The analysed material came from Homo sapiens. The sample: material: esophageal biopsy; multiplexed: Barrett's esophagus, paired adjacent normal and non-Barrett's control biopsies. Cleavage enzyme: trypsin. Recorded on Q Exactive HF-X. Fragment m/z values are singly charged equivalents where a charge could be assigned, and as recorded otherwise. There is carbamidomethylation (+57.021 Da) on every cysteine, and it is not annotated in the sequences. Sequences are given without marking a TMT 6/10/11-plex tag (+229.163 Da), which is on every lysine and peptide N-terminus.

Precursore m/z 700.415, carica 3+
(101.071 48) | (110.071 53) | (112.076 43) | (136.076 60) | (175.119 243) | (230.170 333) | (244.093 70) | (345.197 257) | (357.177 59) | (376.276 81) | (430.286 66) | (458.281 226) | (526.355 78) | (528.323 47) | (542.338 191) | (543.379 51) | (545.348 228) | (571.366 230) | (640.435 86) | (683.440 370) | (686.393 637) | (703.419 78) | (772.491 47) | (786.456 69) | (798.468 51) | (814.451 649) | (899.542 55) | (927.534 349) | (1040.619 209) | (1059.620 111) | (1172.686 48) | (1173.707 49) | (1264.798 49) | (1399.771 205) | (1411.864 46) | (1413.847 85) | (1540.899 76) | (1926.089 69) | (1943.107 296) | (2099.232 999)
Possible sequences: {"DLLDQILMLDPAKR": "confident"}
Chemical formula: C88[13C]8H165N21[15N]2O26S
Monoisotopic mass: 2098.2226 Da
Residues whose order the peaks leave open: M8-D10, P11-K13
Ion assignments:
(101.071 48) imm. Q | (110.071 53) n/a | (112.076 43) n/a | (136.076 60) n/a | (175.119 243) y1 | (230.170 333) tag ion | (244.093 70) int. DQ | (345.197 257) b1 | (357.177 59) int. LDQ | (376.276 81) n/a | (430.286 66) a2 | (458.281 226) b2 | (526.355 78) int. PAK | (528.323 47) n/a | (542.338 191) n/a | (543.379 51) n/a | (545.348 228) n/a | (571.366 230) b3 | (640.435 86) n/a | (683.440 370) y4-17 | (686.393 637) b4 | (703.419 78) n/a | (772.491 47) n/a | (786.456 69) a5 | (798.468 51) y5-17 | (814.451 649) b5 | (899.542 55) a6 | (927.534 349) b6 | (1040.619 209) b7 | (1059.620 111) y7 | (1172.686 48) n/a | (1173.707 49) n/a | (1264.798 49) n/a | (1399.771 205) b10 | (1411.864 46) n/a | (1413.847 85) y10 | (1540.899 76) n/a | (1926.089 69) n/a | (1943.107 296) n/a | (2099.232 999) precursor